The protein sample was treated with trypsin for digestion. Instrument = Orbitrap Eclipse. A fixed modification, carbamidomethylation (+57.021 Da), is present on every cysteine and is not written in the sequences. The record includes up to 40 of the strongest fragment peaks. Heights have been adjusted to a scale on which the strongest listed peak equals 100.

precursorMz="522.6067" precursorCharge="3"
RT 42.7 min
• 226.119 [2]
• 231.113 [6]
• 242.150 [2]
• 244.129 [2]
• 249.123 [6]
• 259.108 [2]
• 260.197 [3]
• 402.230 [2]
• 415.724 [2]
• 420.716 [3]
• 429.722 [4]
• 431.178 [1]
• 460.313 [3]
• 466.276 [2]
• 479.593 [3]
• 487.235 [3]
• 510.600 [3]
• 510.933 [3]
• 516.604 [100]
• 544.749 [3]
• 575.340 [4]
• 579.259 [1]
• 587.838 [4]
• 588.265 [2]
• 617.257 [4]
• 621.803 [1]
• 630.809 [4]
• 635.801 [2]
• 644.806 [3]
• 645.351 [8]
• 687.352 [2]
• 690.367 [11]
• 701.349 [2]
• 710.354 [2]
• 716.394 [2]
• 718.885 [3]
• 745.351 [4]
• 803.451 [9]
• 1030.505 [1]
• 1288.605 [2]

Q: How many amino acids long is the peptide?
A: 13 residues.

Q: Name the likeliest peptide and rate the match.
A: EFDKDKLDDSLLK 99%

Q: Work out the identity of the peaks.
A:
internal DK	244.129
a2	249.123
b2-H2O	259.108
y2	260.197
y7++	402.230
b7-H2O++	429.722
internal LDDS	431.178
y4	460.313
y8++	466.276
y12+++	479.593
b8-H2O++	487.235
precursor-H2O+++	516.604
b9-H2O++	544.749
y5	575.340
y10++	587.838
b10-H2O++	588.265
b5-H2O	617.257
b11-H2O++	644.806
y11++	645.351
y6	690.367
b12-H2O++	701.349
b12++	710.354
y12++	718.885
b6-H2O	745.351
y7	803.451
b11-H2O	1288.605